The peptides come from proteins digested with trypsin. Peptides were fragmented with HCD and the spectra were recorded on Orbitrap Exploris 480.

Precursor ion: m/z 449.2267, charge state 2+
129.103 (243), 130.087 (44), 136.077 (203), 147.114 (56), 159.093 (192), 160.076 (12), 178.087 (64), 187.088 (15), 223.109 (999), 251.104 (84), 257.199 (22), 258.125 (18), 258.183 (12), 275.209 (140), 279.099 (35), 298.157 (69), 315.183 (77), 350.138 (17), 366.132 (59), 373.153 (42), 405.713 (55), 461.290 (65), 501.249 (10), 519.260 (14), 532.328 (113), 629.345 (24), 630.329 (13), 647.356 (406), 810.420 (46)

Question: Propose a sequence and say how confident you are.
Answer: SYDAWKK, 99%

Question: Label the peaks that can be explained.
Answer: 223.109 -> a2 | 647.356 -> y5 | 129.103 -> y1-H2O | 136.077 -> immonium Y | 159.093 -> immonium W | 275.209 -> y2 | 532.328 -> y4 | 251.104 -> b2 | 315.183 -> int. WK | 461.290 -> y3 | 366.132 -> b3 | 147.114 -> y1 | 405.713 -> y6^2 | 810.420 -> y6 | 130.087 -> y1-NH3 | 373.153 -> int. DAW | 279.099 -> int. YD | 629.345 -> y5-H2O | 257.199 -> y2-H2O | 258.125 -> int. AW | 350.138 -> int. YDA | 630.329 -> y5-NH3 | 258.183 -> y2-NH3 | 501.249 -> int. DAWK